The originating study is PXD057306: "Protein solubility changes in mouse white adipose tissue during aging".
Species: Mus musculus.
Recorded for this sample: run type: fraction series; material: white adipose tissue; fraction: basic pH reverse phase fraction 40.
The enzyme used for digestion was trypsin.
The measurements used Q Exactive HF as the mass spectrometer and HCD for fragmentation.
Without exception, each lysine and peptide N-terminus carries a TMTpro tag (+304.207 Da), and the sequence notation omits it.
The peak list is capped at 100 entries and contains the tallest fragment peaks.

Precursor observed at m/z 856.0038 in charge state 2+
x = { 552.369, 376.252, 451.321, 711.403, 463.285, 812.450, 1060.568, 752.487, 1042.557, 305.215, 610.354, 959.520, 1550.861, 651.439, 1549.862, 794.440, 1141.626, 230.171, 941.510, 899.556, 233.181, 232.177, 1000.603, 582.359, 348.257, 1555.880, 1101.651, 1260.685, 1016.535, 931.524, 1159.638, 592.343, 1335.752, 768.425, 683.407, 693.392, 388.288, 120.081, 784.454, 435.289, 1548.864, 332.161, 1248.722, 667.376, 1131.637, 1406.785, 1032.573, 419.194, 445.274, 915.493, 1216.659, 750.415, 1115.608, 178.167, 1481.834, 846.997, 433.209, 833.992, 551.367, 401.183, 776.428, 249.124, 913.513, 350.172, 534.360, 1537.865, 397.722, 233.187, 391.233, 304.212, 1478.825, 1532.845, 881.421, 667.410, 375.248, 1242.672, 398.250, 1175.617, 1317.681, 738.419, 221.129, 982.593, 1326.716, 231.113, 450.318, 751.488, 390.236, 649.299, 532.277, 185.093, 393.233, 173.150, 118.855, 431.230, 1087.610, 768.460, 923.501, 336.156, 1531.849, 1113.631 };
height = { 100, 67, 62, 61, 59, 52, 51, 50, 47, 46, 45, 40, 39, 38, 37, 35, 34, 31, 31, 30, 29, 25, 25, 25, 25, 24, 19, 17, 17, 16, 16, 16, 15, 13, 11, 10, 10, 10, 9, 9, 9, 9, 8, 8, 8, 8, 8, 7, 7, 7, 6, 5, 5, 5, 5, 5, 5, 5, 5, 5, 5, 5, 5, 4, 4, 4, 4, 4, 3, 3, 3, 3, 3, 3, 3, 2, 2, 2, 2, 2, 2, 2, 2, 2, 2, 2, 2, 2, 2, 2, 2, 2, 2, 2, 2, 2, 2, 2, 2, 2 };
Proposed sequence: ASFTTFTVTK
Conf.: 0.99
Molecular formula: C67[13C]14H129N13[15N]4O22
Bond coverage: 9 of 9
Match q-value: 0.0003
Protein's organism: Mus musculus
Assignments: 552.369 y2, 376.252 b1, 451.321 y1, 711.403 b4, 463.285 b2, 812.450 b5, 1060.568 b7, 752.487 y4, 1042.557 b7-H2O, 305.215 intact tag, 610.354 b3, 959.520 b6, 651.439 y3, 794.440 b5-H2O, 1141.626 b8-H2O, 941.510 b6-H2O, 899.556 y5, 1000.603 y6, 582.359 a3, 348.257 a1, 1101.651 y7, 1260.685 b9, 931.524 a6, 1159.638 b8, 592.343 b3-H2O, 1335.752 y9, 683.407 a4, 693.392 b4-H2O, 120.081 immonium F, 784.454 a5, 435.289 a2, 332.161 internal FTT-H2O, 1248.722 y8, 1131.637 a8, 1032.573 a7, 445.274 b2-H2O, 846.997 precursor-H2O²⁺, 249.124 internal FT, 350.172 internal FTT, 534.360 y2-H2O, 1242.672 b9-H2O, 221.129 internal FT-CO, 982.593 y6-H2O, 231.113 internal FT-H2O, 336.156 internal SFT